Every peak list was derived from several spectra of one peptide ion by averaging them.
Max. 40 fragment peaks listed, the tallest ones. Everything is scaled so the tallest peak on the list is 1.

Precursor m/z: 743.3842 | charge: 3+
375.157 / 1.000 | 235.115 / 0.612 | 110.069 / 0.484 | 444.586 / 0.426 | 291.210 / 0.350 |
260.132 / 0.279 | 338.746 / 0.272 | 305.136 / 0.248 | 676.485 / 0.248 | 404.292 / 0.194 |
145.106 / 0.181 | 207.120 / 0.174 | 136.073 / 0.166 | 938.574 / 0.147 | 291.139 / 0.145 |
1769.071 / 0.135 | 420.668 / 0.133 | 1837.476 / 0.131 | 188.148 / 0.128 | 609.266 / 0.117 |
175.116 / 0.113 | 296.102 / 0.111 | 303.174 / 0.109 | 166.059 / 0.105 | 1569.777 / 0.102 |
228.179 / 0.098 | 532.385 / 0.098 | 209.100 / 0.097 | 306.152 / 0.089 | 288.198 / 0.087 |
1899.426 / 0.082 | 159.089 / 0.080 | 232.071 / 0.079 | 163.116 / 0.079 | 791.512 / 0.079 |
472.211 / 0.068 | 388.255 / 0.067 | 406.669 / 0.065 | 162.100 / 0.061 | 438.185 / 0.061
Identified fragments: 291.21 is y1, 404.29 is y2, 676.49 is y3, 338.75 is y3 2+, 791.51 is y4, 938.57 is y5, 260.13 is b1, 375.16 is b2, 472.21 is b3, 609.27 is b4, 305.14 is b4 2+, 420.67 is b6 2+, 207.12 is int. PH-CO, 209.10 is int. HA, 232.07 is int. AC[Carbamidomethyl], 235.12 is int. PH, 306.15 is int. PHA, 110.07 is immonium H, 136.07 is immonium Y, 145.11 is whole tag
Proposed sequence: [iTRAQ4plex]-DDPHAC[Carbamidomethyl]YSTVFDK[iTRAQ4plex]LK[iTRAQ4plex]
Match confidence: 99%
Runners-up: none in contention
Molecular formula: C91[13C]9H154N23[15N]3O29S; Theoretical neutral mass: 2227.1309 Da; Share of listed intensity explained: 69%; Backbone bonds with an ion: 10 of 14; Stretches of unproven order: A5-C6, Y7-V10

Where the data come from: The sample under study is from Arabidopsis thaliana. Spectra were acquired by HCD fragmentation.